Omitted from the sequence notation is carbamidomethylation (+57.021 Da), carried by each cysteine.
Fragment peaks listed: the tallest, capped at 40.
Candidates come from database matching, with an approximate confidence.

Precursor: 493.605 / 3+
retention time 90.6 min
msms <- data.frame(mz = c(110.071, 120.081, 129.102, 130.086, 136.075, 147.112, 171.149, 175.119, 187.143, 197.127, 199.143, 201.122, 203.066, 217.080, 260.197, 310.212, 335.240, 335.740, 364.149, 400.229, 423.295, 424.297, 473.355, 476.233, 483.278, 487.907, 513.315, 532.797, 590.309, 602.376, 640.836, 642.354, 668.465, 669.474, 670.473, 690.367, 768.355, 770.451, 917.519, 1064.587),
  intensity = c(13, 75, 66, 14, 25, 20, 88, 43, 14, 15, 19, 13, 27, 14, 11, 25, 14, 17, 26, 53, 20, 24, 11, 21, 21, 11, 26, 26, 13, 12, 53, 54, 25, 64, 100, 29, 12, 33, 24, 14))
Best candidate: VVTDFFKEIPQR
ID confidence: 99%
Mods: none
Elemental formula: C69H107N17O19
Matched intensity: 51%
Backbone bonds with an ion: 10 of 11
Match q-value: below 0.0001
Species: Bacillus atrophaeus
Residues whose order the peaks leave open: P10-Q11
Fragment annotation: y_1 +R at 175.119, y_3 +PQ at 400.229, y_4 +I at 513.315, y_5 +E at 642.354, y_6 +K at 770.451, y_7 +F at 917.519, y_8 +F at 1064.587, y_8^2+ at 532.797, y_9^2+ +D at 590.309, y_10^2+ +T at 640.836, y_11^2+ +V at 690.367, b_2 +VV at 199.143, a_2 at 171.149, int(VT) at 201.122, int(TD) at 217.080, int(TDF) at 364.149, immonium F at 120.081

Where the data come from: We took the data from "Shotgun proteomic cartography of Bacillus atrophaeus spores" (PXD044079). Organism(s): Bacillus atrophaeus ATCC 9372. Conditions of this sample: strain: ATCC 9372; material: spores; extract: SDS-PAGE single band, trypsin digest. The digestion used trypsin. The instrument used was Q Exactive HF.